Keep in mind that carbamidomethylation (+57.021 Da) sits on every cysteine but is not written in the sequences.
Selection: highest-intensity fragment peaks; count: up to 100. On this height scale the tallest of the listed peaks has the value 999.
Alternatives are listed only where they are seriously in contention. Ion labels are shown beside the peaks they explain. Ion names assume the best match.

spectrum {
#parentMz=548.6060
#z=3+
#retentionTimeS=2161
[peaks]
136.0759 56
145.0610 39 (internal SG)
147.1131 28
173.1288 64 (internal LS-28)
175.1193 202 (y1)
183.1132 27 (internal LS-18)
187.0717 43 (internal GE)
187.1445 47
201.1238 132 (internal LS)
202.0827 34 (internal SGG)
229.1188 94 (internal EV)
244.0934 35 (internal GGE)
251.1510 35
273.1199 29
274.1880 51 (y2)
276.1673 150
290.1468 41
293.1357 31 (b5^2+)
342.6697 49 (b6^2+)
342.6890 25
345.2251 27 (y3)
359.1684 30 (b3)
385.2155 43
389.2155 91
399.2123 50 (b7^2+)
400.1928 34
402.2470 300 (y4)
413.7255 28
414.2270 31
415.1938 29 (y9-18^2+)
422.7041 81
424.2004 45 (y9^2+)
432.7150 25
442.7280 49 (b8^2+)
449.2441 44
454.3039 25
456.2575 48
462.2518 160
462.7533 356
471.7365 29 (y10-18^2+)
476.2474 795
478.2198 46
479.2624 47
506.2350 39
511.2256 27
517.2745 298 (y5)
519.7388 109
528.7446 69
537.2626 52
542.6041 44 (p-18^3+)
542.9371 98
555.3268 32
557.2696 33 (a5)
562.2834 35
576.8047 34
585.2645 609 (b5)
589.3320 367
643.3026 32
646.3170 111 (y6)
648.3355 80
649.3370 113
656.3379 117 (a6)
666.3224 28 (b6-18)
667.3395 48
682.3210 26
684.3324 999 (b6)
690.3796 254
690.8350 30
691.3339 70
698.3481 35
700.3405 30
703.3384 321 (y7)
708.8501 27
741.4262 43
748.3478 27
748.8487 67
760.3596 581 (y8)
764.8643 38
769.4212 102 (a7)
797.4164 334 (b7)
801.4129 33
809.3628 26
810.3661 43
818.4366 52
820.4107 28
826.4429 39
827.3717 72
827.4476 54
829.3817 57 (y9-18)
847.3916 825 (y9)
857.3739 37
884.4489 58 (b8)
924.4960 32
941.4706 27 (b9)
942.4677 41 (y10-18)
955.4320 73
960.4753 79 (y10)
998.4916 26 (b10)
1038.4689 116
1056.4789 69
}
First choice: DRSPEVLSGGEDGAVR (0.99)
Precursor mass error: +3.1 ppm
Cleavages seen: 12 of 15
Organism: Cricetulus griseus

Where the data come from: The sample comes from Cricetulus griseus. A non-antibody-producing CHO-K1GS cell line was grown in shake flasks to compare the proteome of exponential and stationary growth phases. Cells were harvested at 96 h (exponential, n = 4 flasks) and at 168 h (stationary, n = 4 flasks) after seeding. Sample details: strain: CHO-K1GS (non-antibody producing); material: cell pellet; medium: CD FortiCHO with 4 mM L-glutamine; treatment: cycloheximide before harvest; dose: 100 µg/ml for 5 min; time: 96 h (exponential phase). Proteins were subjected to digestion with trypsin. Instrument used: Orbitrap Eclipse. Fragmentation used: HCD.